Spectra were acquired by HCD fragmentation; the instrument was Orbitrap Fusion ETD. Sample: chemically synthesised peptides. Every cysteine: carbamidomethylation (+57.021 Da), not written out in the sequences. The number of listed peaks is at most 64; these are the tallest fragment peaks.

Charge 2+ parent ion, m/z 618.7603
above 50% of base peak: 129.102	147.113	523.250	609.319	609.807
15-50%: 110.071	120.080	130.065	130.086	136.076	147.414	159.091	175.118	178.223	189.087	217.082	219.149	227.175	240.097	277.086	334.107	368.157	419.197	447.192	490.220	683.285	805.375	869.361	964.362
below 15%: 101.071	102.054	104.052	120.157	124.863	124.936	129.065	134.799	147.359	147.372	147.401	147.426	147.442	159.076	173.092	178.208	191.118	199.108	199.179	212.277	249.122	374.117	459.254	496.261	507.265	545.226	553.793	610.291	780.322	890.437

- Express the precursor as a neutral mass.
  1235.506 Da, where the mass equals 2 times (m/z − 1.00728).

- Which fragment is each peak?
  y1 = 147.11, y5 = 523.25, y6 = 683.29, y7 = 869.36, b2 = 240.10, b3 = 368.16, y1-H2O = 129.10, y1-NH3 = 130.09, y5-CH4SO = 459.25, y7-CH4SO = 805.38, immonium Q = 101.07, immonium M = 104.05, immonium W = 159.09

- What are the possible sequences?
  (pyro)-QQQWCGM(ox)TAK [0.99]

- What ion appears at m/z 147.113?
  Peak at m/z 147.113, assigned y1: the last residue (K), charge 1+.

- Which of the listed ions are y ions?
  y1, y5, y6 and y7.